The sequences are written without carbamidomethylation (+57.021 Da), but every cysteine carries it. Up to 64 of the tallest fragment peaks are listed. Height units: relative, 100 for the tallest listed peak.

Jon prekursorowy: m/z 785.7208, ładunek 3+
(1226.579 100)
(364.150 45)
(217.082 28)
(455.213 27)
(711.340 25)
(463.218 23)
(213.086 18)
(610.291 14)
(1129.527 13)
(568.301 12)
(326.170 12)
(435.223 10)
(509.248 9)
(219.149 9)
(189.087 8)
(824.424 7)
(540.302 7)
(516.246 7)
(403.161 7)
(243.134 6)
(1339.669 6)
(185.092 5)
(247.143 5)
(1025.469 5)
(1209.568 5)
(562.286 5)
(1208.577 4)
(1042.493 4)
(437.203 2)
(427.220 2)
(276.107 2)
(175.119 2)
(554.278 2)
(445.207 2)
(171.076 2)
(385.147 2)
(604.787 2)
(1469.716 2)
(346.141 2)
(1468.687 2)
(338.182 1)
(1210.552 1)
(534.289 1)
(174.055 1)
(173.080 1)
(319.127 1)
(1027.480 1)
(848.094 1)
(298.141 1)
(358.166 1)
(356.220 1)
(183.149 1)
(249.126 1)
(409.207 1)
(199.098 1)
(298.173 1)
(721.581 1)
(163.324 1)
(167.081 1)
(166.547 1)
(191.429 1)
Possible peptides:
1. SEFVVPDLELPSW[+31.9898]LTTGNYR | strong, 90%
Modifications: dioxidation on W13; Molecular formula: C107H159N25O35; Calculated monoisotopic mass: 2354.1430 Da; Error: -1.0 ppm; Organism: Homo sapiens; Precursor neutral mass: 2354.141 Da
Fragment ions: y10 1226.58, b3 364.15, b2 217.08, int PDLE 455.21, y6 711.34, b4 463.22, int PD 213.09, y5 610.29, y9 1129.53, int PDLEL 568.30, int PDL 326.17, a4 435.22, y4 509.25, int FV-CO 219.15, a2 189.09, y7 824.42, int LPSW[+31.9898] 516.25, int PSW[+31.9898] 403.16, int LE 243.13, y11 1339.67, int PS 185.09, int FV 247.14, y8-NH3 1025.47, b5 562.29, y10-H2O 1208.58, y8 1042.49, int ELPS 427.22, y1 175.12, b4-H2O 445.21, int PSW[+31.9898]-H2O 385.15, y10-H2O^2+ 604.79, b3-H2O 346.14, y2 338.18, a5 534.29, int LEL 356.22, int LPS 298.17, int PS-H2O 167.08

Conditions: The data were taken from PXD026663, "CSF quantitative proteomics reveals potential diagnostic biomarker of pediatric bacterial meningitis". Sample origin: Homo sapiens. Label-free proteomics of cerebrospinal fluid from children with bacterial meningitis, viral meningitis and non-infected hospital controls. The aim is to find proteins that distinguish bacterial meningitis from the other groups as diagnostic biomarkers. Sample conditions: material: cerebrospinal fluid. The digest was prepared with trypsin. Spectra from Q Exactive. The peak lists were processed by MaxQuant, which moves fragments of known charge to their 1+ m/z.